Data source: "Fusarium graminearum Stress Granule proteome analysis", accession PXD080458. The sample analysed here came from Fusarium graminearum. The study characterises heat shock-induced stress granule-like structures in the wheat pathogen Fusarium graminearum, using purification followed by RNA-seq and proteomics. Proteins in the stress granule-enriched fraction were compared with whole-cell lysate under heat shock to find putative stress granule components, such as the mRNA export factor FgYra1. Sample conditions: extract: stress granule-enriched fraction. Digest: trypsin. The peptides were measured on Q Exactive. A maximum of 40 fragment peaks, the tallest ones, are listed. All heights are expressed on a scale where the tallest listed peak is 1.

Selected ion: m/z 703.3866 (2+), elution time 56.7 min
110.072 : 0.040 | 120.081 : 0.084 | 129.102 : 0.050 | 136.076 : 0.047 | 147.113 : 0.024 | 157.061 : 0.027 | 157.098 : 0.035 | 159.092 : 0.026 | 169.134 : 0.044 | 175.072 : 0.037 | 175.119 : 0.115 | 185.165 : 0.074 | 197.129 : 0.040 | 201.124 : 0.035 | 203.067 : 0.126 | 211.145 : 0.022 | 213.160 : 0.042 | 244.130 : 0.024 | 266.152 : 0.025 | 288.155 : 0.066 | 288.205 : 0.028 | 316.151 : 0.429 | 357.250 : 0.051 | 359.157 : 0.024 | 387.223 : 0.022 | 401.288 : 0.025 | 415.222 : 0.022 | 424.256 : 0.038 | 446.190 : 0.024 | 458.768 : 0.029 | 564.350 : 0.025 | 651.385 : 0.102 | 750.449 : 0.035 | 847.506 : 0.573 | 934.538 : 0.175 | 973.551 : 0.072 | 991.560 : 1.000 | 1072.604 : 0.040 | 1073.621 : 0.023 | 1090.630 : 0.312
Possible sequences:
* SDIVGSPVSYLLR (99%)
PTMs: none
Theoretical neutral mass: 1404.7613 Da
Bond coverage: 11 of 12
Species: Gibberella zeae
Precursor neutral mass: 1404.759 Da
Order not shown by the fragments: S1-D2
Assignments:
* 991.560 = y9
* 847.506 = y7
* 316.151 = b3
* 1090.630 = y10
* 934.538 = y8
* 203.067 = b2
* 175.119 = y1
* 651.385 = y5
* 185.165 = internal-IV-CO
* 973.551 = y9-H2O
* 288.155 = a3
* 129.102 = internal-VG-CO
* 136.076 = Y immonium
* 169.134 = internal-PV-CO
* 213.160 = internal-IV
* 197.129 = internal-PV
* 424.256 = y7++
* 175.072 = a2
* 157.098 = internal-VG
* 750.449 = y6
* 458.768 = y8-H2O++
* 288.205 = y2
* 564.350 = y4
* 401.288 = y3
* 244.130 = internal-VGS
* 415.222 = b4
* 387.223 = a4